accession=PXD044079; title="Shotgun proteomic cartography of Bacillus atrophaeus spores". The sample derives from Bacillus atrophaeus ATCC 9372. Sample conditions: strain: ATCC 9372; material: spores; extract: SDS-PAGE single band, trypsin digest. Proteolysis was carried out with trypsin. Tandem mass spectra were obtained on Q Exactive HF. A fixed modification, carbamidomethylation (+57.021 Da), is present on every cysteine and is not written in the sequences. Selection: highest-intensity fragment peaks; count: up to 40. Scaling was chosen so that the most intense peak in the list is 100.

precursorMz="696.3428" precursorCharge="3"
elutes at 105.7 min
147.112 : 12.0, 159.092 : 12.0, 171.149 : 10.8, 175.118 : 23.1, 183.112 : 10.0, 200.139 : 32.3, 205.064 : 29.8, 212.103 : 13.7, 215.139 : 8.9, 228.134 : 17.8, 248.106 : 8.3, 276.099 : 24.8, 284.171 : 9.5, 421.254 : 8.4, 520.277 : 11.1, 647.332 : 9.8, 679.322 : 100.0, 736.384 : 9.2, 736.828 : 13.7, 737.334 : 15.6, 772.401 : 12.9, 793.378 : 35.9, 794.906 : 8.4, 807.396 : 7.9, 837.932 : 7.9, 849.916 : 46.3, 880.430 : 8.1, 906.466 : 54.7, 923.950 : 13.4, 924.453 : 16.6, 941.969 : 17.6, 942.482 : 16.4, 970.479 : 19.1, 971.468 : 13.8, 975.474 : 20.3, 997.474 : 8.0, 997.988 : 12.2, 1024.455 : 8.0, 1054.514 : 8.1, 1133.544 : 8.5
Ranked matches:
1. M[Oxidation]GALLIDTREYEEEFVR (99%)
Mods: oxidation on M1; Molecular formula: C91H143N23O31S; Theoretical neutral mass: 2086.0041 Da; Matched intensity: 57%; Cleavages seen: 9 of 16; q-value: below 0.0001; Neutral mass: 2086.007 Da; Order not shown by the fragments: T8-E14, F15-V16
Ion assignments:
147.112 : 12.0 <?>, 159.092 : 12.0 <?>, 171.149 : 10.8 <?>, 175.118 : 23.1 <y1>, 183.112 : 10.0 <?>, 200.139 : 32.3 <?>, 205.064 : 29.8 <b2>, 212.103 : 13.7 <b3-CH4SO>, 215.139 : 8.9 <?>, 228.134 : 17.8 <?>, 248.106 : 8.3 <a3>, 276.099 : 24.8 <b3>, 284.171 : 9.5 <?>, 421.254 : 8.4 <y3>, 520.277 : 11.1 <?>, 647.332 : 9.8 <?>, 679.322 : 100.0 <y10^2>, 736.384 : 9.2 <?>, 736.828 : 13.7 <y11^2>, 737.334 : 15.6 <y11^2+i>, 772.401 : 12.9 <?>, 793.378 : 35.9 <y12^2>, 794.906 : 8.4 <?>, 807.396 : 7.9 <?>, 837.932 : 7.9 <?>, 849.916 : 46.3 <y13^2>, 880.430 : 8.1 <?>, 906.466 : 54.7 <y14^2>, 923.950 : 13.4 <?>, 924.453 : 16.6 <?>, 941.969 : 17.6 <y15^2>, 942.482 : 16.4 <?>, 970.479 : 19.1 <y16^2>, 971.468 : 13.8 <?>, 975.474 : 20.3 <?>, 997.474 : 8.0 <?>, 997.988 : 12.2 <?>, 1024.455 : 8.0 <?>, 1054.514 : 8.1 <?>, 1133.544 : 8.5 <?>